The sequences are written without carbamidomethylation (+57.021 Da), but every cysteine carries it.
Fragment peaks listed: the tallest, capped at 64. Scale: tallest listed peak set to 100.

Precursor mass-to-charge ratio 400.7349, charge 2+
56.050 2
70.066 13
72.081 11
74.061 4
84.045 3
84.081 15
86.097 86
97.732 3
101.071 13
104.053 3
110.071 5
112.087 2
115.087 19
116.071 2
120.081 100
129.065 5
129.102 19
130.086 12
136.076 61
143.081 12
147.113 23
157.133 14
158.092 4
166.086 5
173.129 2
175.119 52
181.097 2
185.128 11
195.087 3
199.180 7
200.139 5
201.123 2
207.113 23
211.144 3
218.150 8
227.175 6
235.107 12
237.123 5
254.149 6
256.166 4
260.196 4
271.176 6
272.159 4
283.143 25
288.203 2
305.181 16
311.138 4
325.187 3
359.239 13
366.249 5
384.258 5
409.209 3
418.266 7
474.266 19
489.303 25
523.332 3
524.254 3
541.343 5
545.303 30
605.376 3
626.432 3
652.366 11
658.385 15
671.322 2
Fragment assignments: 175.119 (y1+) | 288.203 (y2+) | 359.239 (y3+) | 474.266 (y4+) | 545.303 (y5+) | 658.385 (y6+) | 143.081 (b2+) | 256.166 (b3+) | 158.092 (y1-NH3+) | 271.176 (y2-NH3+) | 115.087 (a2+) | 86.097 (L/I immonium) | 112.087 (R-NH3 immonium)
Interpretation: AALADALR [firm, 99%]
Modified residues: none | Precursor mass error: +0.1 ppm | Bond coverage: 6 of 7 | Protein match: Isoform 3 of Echinoderm microtubule-associated protein-like 2 (Eml2, Q7TNG5-3) | Position in protein: 84-91
Probably co-isolated: FYALSAK/2 at m/z 400.22, with 147.113 (y1+) | 218.150 (y2+) | 305.181 (y3+) | 311.138 (b2+) | 418.266 (y4+) | 489.303 (y5+) | 652.366 (y6+)

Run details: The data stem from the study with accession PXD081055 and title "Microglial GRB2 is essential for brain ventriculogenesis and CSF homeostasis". Species of origin: Mus musculus. The sample: material: whole brain; genotype: microglia-specific Grb2 knockout (Cx3cr1-Cre Grb2 fl/fl); health: hydrocephalus. Proteins were proteolysed with trypsin. Spectra from Q Exactive Plus, fragmentation method HCD.